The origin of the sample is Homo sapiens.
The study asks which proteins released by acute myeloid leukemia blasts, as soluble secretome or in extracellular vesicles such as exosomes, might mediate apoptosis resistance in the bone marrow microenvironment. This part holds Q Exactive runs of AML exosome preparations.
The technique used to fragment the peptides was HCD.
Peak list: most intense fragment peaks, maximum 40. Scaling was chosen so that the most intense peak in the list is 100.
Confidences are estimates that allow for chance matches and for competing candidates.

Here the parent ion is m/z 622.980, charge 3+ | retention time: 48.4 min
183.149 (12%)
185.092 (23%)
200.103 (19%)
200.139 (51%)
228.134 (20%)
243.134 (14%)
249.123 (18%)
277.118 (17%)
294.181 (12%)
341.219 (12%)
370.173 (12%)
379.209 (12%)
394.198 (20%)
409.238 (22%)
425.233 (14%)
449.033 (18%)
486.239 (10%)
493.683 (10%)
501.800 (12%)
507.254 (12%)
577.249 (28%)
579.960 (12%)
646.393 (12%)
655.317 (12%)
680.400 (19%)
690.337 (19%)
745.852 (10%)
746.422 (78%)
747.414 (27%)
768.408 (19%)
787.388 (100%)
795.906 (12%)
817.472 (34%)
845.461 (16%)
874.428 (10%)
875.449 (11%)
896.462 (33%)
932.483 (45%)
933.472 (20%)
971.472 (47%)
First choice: FEIQHIQPSPLQC(cam)NR
Conf.: 99%
Close rivals: none in contention
Mods: carbamidomethylation on C13 | Chemical formula: C81H127N25O24S | Monoisotopic mass: 1865.9207 Da | Explained intensity: 40%
Peak labels: 249.123 is a_2 | 277.118 is b_2 | 379.209 is int(IQH) | 394.198 is y_6++ | 486.239 is y_8++ | 577.249 is y_4 | 655.317 is b_5 | 690.337 is y_5 | 768.408 is b_6 | 787.388 is y_6 | 795.906 is y_13++ | 874.428 is y_7 | 896.462 is b_7 | 971.472 is y_8